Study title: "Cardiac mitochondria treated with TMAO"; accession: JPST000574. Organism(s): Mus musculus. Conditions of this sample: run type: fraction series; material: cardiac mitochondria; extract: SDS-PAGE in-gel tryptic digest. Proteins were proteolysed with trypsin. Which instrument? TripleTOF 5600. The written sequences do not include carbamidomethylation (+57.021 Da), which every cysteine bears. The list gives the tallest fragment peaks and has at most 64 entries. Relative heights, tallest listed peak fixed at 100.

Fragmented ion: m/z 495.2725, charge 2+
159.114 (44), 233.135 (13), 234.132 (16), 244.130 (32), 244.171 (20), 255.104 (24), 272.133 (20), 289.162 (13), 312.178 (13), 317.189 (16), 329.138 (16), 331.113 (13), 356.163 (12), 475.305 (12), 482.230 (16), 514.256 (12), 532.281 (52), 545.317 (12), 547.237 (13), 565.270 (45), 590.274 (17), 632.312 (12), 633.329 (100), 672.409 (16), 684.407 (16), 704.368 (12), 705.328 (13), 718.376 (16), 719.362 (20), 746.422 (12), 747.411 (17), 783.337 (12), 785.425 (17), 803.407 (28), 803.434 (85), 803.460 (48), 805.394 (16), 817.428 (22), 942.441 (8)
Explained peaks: 289.162 -> y2, 532.281 -> y5, 633.329 -> y6, 746.422 -> y7, 803.434 -> y8, 244.130 -> b3, 272.133 -> y2-NH3, 785.425 -> y8-H2O, 159.114 -> a2
Top candidate: SVGLTSGVNR
Reliability: 99%
Chemical formula: C40H72N14O15
Calculated monoisotopic mass: 988.5302 Da
Precursor error: +0.3 ppm
Explained intensity: 42%
Bond coverage: 5 of 9
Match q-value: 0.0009
From protein: Peroxisomal membrane protein 11A (Pex11a, Q9Z211)
Position in protein: 107-116
Neutral mass: 988.530 Da
Residues whose order the peaks leave open: S1-V2, S6-V8, N9-R10